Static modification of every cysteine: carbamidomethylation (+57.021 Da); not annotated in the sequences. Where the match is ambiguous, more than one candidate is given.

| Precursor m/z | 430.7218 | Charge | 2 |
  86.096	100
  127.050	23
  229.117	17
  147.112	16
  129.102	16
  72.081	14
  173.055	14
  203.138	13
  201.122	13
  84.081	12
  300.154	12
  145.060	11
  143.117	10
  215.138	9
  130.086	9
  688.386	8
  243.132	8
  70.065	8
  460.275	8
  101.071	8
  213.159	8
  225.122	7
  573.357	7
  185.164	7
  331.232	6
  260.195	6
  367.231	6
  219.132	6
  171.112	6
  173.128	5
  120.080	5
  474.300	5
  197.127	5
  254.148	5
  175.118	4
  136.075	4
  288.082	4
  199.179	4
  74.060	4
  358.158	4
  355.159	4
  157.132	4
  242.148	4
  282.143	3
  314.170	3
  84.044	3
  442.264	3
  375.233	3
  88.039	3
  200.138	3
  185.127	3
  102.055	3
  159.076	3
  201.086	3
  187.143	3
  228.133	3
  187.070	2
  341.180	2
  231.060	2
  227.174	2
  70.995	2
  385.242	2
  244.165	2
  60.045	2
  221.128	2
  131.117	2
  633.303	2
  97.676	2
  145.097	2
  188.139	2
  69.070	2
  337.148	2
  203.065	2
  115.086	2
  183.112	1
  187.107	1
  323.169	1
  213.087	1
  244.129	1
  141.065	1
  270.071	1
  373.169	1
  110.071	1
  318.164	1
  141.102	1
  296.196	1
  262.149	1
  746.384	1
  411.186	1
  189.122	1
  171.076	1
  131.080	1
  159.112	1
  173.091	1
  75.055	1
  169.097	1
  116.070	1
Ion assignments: 147.112 y1; 260.195 y2; 331.232 y3; 460.275 y4; 573.357 y5; 688.386 y6; 173.055 b2; 288.082 b3; 129.102 y1-H2O; 130.086 y1-NH3; 442.264 y4-H2O; 270.071 b3-H2O; 145.060 a2; 314.170 internal LQ(deam)A; 358.158 internal DLQ(deam); 84.081 imm(K-NH3); 86.096 imm(L/I); 88.039 imm(D)
Top candidate: GDDLQ(deam)AIK 99%
Modified residues: deamidation on Q5
Formula: C36H61N9O15
Calculated monoisotopic mass: 859.4287 Da
Matched intensity: 42%
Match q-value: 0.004

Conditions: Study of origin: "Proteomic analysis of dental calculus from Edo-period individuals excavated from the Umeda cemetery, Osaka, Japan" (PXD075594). Sample source (organism): Homo sapiens. Sample conditions: material: dental calculus (archaeological). Enzyme: trypsin. Note that the data were acquired on Q Exactive Plus with HCD fragmentation.